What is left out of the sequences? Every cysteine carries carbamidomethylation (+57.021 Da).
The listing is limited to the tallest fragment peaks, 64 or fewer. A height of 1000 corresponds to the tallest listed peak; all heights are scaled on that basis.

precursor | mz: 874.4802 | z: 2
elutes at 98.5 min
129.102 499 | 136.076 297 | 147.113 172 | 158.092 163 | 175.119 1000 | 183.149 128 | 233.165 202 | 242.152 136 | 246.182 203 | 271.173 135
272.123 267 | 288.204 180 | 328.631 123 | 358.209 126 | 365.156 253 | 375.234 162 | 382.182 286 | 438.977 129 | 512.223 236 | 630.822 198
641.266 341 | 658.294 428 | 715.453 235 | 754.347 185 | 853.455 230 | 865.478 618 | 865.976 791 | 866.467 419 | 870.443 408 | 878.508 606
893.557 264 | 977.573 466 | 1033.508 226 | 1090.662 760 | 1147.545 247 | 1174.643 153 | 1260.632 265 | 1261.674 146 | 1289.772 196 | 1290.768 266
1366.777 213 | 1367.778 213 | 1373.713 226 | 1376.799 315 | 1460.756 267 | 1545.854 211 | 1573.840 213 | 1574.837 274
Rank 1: (-17.03)-QNRFEIVYNLLSLR
Confidence in the match: firm
Error: +2.4 ppm
Explained intensity: 71%
Cleavages seen: 10 of 13
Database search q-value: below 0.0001
From protein: NADH dehydrogenase [ubiquinone] iron-sulfur protein 3, mitochondrial (NDUFS3, O75489)
Position in protein: 123-136
Neutral mass: 1746.946 Da
Residues whose order the peaks leave open: Q1-R3, F4-E5
Interpreted peaks: y1 at 175.119 | precursor-NH3^2+ at 865.976 | y9 at 1090.662 | precursor-H2O^2+ at 865.478 | y7 at 878.508 | y8 at 977.573 | b5 at 658.294 | b7 at 870.443 | b5-NH3 at 641.266 | Y immonium at 136.076 | b3 at 382.182 | b13 isotope at 1574.837 | b12 at 1460.756 | b10 at 1260.632 | b3-NH3 at 365.156 | b9 at 1147.545 | b4-NH3 at 512.223 | y6 at 715.453 | b11 at 1373.713 | b8 at 1033.508 | y11 isotope at 1367.778 | y11 at 1366.777 | b13 at 1573.840 | b10^2+ at 630.822 | b6-NH3 at 754.347 | y2 at 288.204 | y1-NH3 at 158.092 | y3 at 375.234 | y2-NH3 at 271.173 | y3-NH3 at 358.209

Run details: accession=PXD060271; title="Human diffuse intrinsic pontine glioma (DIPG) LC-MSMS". The analysed material came from Homo sapiens. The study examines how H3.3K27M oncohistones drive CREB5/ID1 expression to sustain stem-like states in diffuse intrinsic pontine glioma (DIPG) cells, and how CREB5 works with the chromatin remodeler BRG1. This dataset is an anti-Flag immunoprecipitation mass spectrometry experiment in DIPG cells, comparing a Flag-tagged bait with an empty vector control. Sample details: material: cells; extract: anti-Flag immunoprecipitation. Enzyme used for proteolysis: trypsin. MS/MS on Q Exactive HF, fragmentation by HCD.